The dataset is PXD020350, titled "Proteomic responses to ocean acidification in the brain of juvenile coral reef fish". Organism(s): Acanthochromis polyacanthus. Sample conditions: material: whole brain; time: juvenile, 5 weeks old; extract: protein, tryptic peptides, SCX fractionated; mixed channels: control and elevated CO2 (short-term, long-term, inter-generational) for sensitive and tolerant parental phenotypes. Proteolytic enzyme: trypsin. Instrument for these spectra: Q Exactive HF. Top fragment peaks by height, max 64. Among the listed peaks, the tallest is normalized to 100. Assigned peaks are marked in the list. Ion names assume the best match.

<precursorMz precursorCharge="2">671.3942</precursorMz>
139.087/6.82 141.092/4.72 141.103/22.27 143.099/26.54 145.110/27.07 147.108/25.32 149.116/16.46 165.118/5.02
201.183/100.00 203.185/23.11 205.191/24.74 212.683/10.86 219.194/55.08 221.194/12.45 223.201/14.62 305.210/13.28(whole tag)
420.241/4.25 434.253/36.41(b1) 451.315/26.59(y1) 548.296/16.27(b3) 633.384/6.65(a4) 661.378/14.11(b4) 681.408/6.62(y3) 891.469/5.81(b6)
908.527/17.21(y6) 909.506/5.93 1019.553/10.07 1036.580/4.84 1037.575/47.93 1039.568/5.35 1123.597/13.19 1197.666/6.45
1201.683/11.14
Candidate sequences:
1) [iTRAQ8plex]-EGGITEK[iTRAQ8plex]	0.95
PTMs: an iTRAQ 8-plex tag on the N-terminus and an iTRAQ 8-plex tag on K7
Elemental formula: C44[13C]14H100N14[15N]2O19
Calculated mass: 1340.7761 Da
Backbone bonds with an ion: 4 of 6
From protein: Triosephosphate isomerase (A0A3Q1F0Y5)
Residues: 134-140
Species: Acanthochromis polyacanthus
Order taken from the database: T5-E6